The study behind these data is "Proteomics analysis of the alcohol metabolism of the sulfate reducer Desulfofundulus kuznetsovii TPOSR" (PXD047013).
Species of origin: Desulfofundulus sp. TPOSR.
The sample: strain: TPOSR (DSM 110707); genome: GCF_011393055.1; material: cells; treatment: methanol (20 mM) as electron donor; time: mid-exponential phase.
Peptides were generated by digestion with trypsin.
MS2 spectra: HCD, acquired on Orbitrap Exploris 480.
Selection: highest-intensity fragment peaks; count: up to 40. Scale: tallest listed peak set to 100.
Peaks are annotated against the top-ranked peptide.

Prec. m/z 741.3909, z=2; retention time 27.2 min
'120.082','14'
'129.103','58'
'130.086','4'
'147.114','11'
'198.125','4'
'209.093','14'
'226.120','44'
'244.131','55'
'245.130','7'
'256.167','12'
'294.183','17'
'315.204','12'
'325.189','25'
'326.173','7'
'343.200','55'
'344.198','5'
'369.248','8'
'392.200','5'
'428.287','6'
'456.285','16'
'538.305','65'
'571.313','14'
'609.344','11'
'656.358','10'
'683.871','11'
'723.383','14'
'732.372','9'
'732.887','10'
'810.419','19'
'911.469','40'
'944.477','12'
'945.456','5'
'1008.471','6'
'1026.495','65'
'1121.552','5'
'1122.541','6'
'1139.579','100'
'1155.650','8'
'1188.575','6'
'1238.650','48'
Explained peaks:
- 147.114: y1
- 294.183: y2
- 538.305: y4
- 609.344: y5
- 723.383: y6
- 810.419: y7
- 911.469: y8
- 1026.495: y9
- 1139.579: y10
- 1238.650: y11
- 683.871: y12^2+
- 244.131: b2
- 343.200: b3
- 456.285: b4
- 571.313: b5
- 944.477: b9
- 129.103: y1-H2O
- 130.086: y1-NH3
- 226.120: b2-H2O
- 325.189: b3-H2O
- 326.173: b3-NH3
- 315.204: a3
- 428.287: a4
- 245.130: int. PF
- 392.200: int. PFF
- 120.082: imm F
Sequence: DKVLDTSNAPFFK
Conf.: 99%
Mods: none
Formula: C68H104N16O21
Monoisotopic mass: 1480.7562 Da
Error: +7.5 ppm
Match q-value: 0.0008
Neutral mass: 1480.767 Da
Peptide ends: one end was not made by the enzyme
Order not shown by the fragments: P10-F11